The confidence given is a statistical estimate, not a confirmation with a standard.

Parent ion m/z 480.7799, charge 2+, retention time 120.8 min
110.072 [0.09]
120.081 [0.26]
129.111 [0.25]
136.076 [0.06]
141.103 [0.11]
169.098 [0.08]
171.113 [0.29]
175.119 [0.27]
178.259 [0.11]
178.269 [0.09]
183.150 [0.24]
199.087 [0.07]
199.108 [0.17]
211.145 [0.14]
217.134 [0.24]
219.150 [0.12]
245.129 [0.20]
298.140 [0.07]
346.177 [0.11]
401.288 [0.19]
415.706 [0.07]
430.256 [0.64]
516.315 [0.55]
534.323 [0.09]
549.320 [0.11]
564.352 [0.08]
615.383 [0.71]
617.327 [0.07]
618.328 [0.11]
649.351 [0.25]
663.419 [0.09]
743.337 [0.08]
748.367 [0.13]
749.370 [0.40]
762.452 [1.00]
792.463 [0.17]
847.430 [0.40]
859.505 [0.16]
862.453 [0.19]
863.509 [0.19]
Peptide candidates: {"TPFVDIIR": "near certain, 99%"}
Calculated monoisotopic mass: 959.5440 Da; Matched intensity: 55%; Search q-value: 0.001; Cleavage: one end was not made by the enzyme; Stretches of unproven order: none
Interpreted peaks: y6 = 762.452, y5 = 615.383, y7++ = 430.256, y4 = 516.315, a2 = 171.113, y1 = 175.119, Imm-F = 120.081, internal-PF-CO = 217.134, internal-PF = 245.129, y3 = 401.288, b2 = 199.108, y7 = 859.505, b3 = 346.177

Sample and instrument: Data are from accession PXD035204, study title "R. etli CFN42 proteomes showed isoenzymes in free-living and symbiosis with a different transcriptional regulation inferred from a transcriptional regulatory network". organism=Rhizobium etli CFN 42. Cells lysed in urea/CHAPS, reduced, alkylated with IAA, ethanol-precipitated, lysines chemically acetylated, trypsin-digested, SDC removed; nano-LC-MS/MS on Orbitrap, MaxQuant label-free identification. Enzyme: trypsin. The instrument was LTQ, and the fragmentation method was HCD.